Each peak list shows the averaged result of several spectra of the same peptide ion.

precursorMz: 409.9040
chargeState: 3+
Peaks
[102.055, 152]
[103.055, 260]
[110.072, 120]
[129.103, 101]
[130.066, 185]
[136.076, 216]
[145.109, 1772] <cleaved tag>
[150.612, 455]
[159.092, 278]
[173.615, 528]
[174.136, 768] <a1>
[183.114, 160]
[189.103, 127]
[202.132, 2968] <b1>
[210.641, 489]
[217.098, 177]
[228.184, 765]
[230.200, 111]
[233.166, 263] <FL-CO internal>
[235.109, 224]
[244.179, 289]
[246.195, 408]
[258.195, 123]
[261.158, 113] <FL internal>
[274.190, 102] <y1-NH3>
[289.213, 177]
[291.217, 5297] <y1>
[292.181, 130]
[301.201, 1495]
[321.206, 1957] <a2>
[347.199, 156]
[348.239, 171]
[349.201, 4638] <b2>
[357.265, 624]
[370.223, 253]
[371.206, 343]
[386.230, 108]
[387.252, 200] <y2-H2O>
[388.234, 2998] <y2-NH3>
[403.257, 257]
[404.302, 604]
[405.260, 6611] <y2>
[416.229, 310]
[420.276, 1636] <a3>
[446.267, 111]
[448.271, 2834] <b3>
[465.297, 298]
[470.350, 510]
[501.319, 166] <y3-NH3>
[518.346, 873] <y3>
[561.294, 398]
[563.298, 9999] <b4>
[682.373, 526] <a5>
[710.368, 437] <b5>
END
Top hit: [+144.1021]-GFVDFLNK[+144.1021]
Confidence: 99%
Alternatives: -
Modified residues: an iTRAQ 4-plex tag on the N-terminus and an iTRAQ 4-plex tag on K8
Residues whose order the peaks leave open: none

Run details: The sample was prepared from Plasmodium falciparum. Fragmentation | HCD.